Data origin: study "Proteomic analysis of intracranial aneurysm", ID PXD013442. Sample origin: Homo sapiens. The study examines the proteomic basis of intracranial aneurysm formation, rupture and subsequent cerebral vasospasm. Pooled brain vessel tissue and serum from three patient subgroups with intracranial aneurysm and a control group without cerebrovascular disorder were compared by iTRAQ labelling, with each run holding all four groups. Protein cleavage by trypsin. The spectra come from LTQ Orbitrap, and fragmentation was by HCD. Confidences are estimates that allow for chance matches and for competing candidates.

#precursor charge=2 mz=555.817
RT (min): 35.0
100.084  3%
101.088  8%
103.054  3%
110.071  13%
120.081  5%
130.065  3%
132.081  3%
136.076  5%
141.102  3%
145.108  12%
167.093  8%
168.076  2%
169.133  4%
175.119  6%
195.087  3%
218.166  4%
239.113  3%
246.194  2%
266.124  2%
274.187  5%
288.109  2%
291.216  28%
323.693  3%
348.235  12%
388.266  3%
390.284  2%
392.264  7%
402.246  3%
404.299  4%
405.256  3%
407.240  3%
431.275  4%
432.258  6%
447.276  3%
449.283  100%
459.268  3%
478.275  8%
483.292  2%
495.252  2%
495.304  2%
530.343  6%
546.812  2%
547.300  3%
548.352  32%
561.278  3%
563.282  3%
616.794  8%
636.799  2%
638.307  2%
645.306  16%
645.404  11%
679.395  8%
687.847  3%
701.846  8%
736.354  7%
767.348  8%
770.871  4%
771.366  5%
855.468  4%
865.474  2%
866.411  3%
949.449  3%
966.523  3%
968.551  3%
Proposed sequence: [iTRAQ4plex]-TWMVGTK[iTRAQ4plex] (confident, 99%)
Modifications: an iTRAQ 4-plex tag on the N-terminus and an iTRAQ 4-plex tag on K7
Calculated mass: 1109.6147 Da
Share of listed intensity explained: 50%
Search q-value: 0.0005
From protein: EH domain-containing protein 2 (EHD2, Q9NZN4)
Residues: 474-480
Organism: Homo sapiens
Precursor neutral mass: 1109.619 Da
Assigned peaks: 145.108: whole tag, 218.166: a1, 274.187: y1-NH3, 291.216: y1, 392.264: y2, 431.275: y3-H2O, 432.258: y3-NH3, 449.283: y3, 530.343: y4-H2O, 546.812: parent-H2O++, 547.300: parent-NH3++, 548.352: y4, 563.282: b3, 679.395: y5, 865.474: y6